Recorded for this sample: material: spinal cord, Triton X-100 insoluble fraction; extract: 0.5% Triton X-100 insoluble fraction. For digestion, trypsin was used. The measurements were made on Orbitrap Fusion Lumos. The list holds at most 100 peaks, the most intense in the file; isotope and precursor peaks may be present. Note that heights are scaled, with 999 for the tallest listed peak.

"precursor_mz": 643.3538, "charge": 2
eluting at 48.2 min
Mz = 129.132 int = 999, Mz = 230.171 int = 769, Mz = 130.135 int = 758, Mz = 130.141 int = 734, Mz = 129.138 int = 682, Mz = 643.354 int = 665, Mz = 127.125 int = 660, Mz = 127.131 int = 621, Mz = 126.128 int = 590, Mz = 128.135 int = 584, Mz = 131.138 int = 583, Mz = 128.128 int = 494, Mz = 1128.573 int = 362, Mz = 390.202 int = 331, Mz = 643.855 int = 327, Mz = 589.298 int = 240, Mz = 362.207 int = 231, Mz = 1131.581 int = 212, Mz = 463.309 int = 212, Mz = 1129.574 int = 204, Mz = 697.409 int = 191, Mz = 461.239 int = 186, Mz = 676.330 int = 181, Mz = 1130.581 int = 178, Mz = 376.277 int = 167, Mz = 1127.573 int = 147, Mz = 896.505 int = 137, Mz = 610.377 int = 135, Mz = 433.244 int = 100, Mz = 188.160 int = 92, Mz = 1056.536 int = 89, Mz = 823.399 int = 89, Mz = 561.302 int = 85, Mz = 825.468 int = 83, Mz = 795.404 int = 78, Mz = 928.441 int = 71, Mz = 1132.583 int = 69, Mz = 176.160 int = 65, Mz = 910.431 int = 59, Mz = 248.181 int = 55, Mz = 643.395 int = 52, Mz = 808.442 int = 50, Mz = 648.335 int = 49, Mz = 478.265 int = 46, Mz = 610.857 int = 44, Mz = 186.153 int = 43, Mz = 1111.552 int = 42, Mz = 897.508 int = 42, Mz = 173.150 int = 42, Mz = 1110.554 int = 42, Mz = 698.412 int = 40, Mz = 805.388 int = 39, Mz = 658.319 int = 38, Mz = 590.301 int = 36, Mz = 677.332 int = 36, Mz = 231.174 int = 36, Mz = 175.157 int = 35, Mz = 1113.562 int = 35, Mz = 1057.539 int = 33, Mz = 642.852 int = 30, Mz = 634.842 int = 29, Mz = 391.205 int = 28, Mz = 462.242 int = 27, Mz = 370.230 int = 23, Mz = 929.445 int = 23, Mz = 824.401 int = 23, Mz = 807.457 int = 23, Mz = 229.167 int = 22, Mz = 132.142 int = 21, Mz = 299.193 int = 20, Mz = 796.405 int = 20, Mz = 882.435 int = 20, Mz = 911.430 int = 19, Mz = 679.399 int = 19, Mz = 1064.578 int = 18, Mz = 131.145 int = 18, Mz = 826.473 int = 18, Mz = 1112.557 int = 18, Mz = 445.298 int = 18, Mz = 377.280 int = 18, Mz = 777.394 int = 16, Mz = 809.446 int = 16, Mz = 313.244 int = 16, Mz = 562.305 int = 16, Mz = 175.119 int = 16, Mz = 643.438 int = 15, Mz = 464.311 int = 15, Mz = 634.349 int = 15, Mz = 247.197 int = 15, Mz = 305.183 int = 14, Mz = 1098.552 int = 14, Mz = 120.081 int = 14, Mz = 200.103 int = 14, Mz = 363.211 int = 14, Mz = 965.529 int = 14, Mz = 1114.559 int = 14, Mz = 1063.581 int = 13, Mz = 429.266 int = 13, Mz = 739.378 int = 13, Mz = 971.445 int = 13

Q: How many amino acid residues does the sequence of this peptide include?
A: Residue count: 7.

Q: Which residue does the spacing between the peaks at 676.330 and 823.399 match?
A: With a residue mass of 147.068, phenylalanine (F) matches the gap of 147.069.

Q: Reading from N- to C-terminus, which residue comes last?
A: It is lysine (K).

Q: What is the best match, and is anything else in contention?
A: [TMT6plex]-C[Carbamidomethyl]AQSFSK[TMT6plex] - very high

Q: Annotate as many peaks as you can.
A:
  376.277 y1
  463.309 y2
  610.377 y3
  697.409 y4
  825.468 y5
  896.505 y6
  390.202 b1
  461.239 b2
  589.298 b3
  676.330 b4
  823.399 b5
  910.431 b6
  445.298 y2-H2O
  679.399 y4-H2O
  807.457 y5-H2O
  808.442 y5-NH3
  658.319 b4-H2O
  805.388 b5-H2O
  362.207 a1
  433.244 a2
  561.302 a3
  648.335 a4
  795.404 a5
  882.435 a6
  634.349 precursor-H2O 2+
  634.842 precursor-NH3 2+
  643.354 precursor 2+
  200.103 internal AQ
  120.081 F immonium
  230.171 tag ion
  126.128 reporter
  127.125 reporter
  127.131 reporter
  128.128 reporter
  128.135 reporter
  129.132 reporter
  129.138 reporter
  130.135 reporter
  130.141 reporter
  131.138 reporter
  131.145 reporter
  132.142 reporter isotope
  231.174 tag ion isotope
  363.211 a1 isotope
  377.280 y1 isotope
  391.205 b1 isotope
  462.242 b2 isotope
  464.311 y2 isotope
  562.305 a3 isotope
  590.301 b3 isotope
  643.855 precursor 2+ isotope
  677.332 b4 isotope
  698.412 y4 isotope
  796.405 a5 isotope
  809.446 y5-NH3 isotope
  824.401 b5 isotope
  826.473 y5 isotope
  897.508 y6 isotope
  911.430 b6 isotope

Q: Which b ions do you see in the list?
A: b1, b2, b3, b4, b5 and b6.

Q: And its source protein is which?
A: Aspartate aminotransferase, cytoplasmic (Got1, P05201), residues 253 to 259.

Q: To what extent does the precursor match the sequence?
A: Calculated m/z: 643.3524; error: +2.2 ppm.

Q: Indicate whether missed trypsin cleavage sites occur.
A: Count: 0.